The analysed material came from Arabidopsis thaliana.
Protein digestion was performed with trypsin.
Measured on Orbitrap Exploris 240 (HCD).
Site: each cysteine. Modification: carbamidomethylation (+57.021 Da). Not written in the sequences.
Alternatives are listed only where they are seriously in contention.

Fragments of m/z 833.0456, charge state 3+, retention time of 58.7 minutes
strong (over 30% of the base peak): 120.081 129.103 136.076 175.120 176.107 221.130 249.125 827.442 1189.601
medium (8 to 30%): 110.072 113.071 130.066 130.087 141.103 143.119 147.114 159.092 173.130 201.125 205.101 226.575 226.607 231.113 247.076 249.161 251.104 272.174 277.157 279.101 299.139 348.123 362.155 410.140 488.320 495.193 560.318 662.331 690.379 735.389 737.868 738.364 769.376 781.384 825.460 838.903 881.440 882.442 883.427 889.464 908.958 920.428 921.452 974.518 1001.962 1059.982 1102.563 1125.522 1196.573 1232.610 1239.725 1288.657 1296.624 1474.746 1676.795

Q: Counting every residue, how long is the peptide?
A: Residues: 21.

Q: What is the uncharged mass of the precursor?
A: M = (m/z − 1.00728) × 3 = 2496.115 Da.

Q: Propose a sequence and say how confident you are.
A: FTMDYYDSGEVSQFHSDLSLR [99%]

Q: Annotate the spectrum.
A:
mz,ion
110.07,imm(H)
120.08,imm(F)
136.08,imm(Y)
173.13,int(LS-CO)
175.12,y1
201.13,int(LS)
221.13,a2
231.11,b2-H2O
247.08,int(MD)
249.13,b2
251.10,int(DY-CO)
279.10,int(DY)
348.12,int(TMD)
362.16,b3-H2O
410.14,int(MDY)
488.32,y4
495.19,b4
690.38,y6
737.87,y13^2+
738.36,y13^2+ M+1
781.38,y14^2+
827.44,y7
838.90,y15^2+
920.43,y16^2+
974.52,y8
1001.96,y17^2+
1102.56,y9
1189.60,y10
1288.66,y11
1474.75,y13
1676.80,y15

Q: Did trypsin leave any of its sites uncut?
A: None were missed.